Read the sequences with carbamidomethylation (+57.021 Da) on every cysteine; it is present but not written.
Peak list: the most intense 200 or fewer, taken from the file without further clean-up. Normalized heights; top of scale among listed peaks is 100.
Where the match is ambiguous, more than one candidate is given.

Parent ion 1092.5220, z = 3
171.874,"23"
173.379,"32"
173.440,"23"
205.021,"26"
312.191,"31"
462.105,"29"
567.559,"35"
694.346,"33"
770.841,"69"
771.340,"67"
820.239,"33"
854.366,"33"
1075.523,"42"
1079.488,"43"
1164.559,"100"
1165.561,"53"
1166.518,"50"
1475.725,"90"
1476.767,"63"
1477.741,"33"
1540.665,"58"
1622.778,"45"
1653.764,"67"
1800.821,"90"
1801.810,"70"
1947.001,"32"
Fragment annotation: int. PLT 312.19, b9 854.37, b12 1079.49, y11 1164.56, y11 M+1 1165.56, b13 1166.52, y14 1475.73, b16 1540.67, y15 1622.78, b17 1653.76, b18 1800.82, b18 M+1 1801.81
Sequence: GGTAYFAEGPGASPNYIFPLTPSTNFSVDNLA
Chance of being right: 60%
Alternative assignments: something else - 40%
Neutral mass: 3274.544 Da

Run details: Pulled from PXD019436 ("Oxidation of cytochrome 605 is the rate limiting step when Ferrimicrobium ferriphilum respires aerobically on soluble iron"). organism=Ferrimicrobium acidiphilum DSM 19497. The sample: strain: DSM 19497; material: cells. The peptides come from proteins digested with trypsin. Data were collected with HCD fragmentation on Orbitrap Fusion.